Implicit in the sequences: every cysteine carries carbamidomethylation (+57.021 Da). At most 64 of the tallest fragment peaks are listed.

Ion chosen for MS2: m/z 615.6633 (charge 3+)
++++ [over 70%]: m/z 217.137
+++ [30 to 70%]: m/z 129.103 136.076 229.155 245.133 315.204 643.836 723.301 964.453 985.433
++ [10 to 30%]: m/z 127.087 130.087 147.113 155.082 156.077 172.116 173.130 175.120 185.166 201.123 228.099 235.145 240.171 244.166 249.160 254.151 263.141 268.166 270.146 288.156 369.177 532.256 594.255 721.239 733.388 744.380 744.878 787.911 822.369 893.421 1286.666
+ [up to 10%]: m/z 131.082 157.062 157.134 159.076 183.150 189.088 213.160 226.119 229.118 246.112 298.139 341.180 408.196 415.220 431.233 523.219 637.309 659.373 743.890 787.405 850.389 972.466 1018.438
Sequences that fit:
* ASLSSLPSSGEAVTKDPAK	0.90
Error: +8.3 ppm
Cleavages seen: 7 of 18
Source protein: Uncharacterized protein (NEMVEDRAFT_v1g243534, A7S8C3)
Location: 250-268
Species: Nematostella vectensis
Neutral mass: 1843.968 Da
Order taken from the database: A1-S2, S5-L6, P7-V13, T14-D16, P17-A18
Peak annotations: 129.103: y1-H2O | 130.087: y1-NH3 | 131.082: a2 | 147.113: y1 | 159.076: b2 | 201.123: y2-NH3 | 244.166: a3 | 254.151: b3-H2O | 315.204: y3 | 341.180: b4-H2O | 643.836: y13 2+ | 659.373: y6 | 743.890: y15 2+ | 787.405: y16 2+ | 787.911: y16 2+ isotope | 1286.666: y13

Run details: The origin of the sample is Nematostella vectensis. Conditions of this sample: material: whole polyps (3 females pooled); strain: North Carolina population; treatment: control (20 °C, normal conditions). For digestion, trypsin was used. Spectra were recorded on Q Exactive using HCD fragmentation.